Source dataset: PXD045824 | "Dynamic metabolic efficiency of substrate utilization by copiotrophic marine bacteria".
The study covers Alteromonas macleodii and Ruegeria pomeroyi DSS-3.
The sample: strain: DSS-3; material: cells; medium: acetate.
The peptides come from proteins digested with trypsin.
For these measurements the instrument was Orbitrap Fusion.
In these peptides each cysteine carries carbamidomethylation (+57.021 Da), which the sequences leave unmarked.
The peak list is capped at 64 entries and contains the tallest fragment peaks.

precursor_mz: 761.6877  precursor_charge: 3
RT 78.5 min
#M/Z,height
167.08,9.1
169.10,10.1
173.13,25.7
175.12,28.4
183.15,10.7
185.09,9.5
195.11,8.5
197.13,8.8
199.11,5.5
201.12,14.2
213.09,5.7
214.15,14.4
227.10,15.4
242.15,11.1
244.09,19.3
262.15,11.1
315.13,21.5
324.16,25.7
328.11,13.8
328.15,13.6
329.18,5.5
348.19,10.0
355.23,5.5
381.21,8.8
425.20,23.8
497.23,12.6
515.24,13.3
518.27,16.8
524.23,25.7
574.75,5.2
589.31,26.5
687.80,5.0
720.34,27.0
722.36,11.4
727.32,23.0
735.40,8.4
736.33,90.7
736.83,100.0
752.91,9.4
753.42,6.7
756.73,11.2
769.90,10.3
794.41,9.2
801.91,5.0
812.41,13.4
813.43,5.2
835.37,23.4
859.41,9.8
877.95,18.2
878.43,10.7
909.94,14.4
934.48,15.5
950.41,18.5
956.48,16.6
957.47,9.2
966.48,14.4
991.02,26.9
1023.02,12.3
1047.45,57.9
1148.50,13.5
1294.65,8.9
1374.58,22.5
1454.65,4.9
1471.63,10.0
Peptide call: TVQDAPSLPPETPDDMASNAAR
Estimated confidence: 99%
Elemental formula: C94H151N27O37S
Error: -3.2 ppm
Bonds covered: 13 of 21
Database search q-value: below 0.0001
Protein match: Transcriptional regulator, ArsR family (SPOA0427, Q5LKF4)
Position in protein: 2-23
Species: Ruegeria pomeroyi
Measured neutral mass: 2282.041 Da
Order not fixed by the main ion series: T1-V2, D4-A5, P6-L8, P10-E11, S18-A21
Fragment assignments: 167.08 -> PS-H2O internal; 169.10 -> AP internal; 173.13 -> a2; 175.12 -> y1; 185.09 -> PS internal; 195.11 -> PP internal; 199.11 -> TP internal; 201.12 -> b2; 213.09 -> PD internal; 227.10 -> PE internal; 244.09 -> QD internal; 315.13 -> QDA internal; 324.16 -> PPE internal; 328.11 -> PDD internal; 328.15 -> PET internal; 329.18 -> b3; 425.20 -> PPET internal; 497.23 -> b5-H2O; 515.24 -> b5; 518.27 -> y5; 524.23 -> y10(2+); 574.75 -> y11(2+); 589.31 -> y6; 687.80 -> y13(2+); 720.34 -> y7; 727.32 -> y14-H2O(2+); 736.33 -> y14(2+); 736.83 -> y14(2+) M+1; 794.41 -> b8-H2O; 812.41 -> b8; 835.37 -> y8; 950.41 -> y9; 1047.45 -> y10; 1148.50 -> y11; 1374.58 -> y13; 1471.63 -> y14